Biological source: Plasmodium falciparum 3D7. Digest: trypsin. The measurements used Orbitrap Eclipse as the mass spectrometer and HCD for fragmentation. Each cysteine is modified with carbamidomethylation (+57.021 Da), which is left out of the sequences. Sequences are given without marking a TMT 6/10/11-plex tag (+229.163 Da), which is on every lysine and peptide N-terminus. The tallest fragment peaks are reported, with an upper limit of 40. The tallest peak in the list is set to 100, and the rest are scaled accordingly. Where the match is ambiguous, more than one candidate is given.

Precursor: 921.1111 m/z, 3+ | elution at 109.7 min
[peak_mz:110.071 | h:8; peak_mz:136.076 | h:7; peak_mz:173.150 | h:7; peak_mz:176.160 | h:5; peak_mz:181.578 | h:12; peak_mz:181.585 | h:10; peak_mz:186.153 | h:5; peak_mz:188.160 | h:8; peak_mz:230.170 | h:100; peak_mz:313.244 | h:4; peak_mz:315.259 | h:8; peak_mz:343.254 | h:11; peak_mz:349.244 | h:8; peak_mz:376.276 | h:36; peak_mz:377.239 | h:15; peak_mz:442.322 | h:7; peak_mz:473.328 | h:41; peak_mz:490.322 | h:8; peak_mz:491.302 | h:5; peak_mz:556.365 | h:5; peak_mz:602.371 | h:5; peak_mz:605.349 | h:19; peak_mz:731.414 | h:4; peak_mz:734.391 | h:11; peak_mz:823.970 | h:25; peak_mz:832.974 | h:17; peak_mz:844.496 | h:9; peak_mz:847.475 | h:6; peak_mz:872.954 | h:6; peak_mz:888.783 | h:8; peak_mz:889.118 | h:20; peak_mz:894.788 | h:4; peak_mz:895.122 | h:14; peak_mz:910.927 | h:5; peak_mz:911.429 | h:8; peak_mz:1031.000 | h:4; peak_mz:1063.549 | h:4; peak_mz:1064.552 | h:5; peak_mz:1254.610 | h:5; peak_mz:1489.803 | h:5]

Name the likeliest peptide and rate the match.
FLDEISEANRS[Phospho]ACDLEEPK
Est. probability: 90%
Close rivals: FLDEIS[Phospho]EANRSACDLEEPK, probability 5%
Localization is not certain.

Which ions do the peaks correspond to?
cleaved tag = 230.170, a1 = 349.244, y1 = 376.276, b1 = 377.239, y2 = 473.328, b2 = 490.322, y3 = 602.371, b3 = 605.349, y4 = 731.414, b4 = 734.391, y5 = 844.496, b5 = 847.475, b7 = 1063.549, b7 M+1 = 1064.552

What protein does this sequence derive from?
BSD-domain protein, putative (PF3D7_0914900, Q8I303), residues 551 to 569.

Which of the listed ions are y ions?
y1, y2, y3, y4 and y5.

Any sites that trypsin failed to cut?
Yes, 1; the enzyme did not cut after R10.

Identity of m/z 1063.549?
The m/z 1063.549 peak is b7, meaning the first 7 residues (FLDEISE), charge 1+.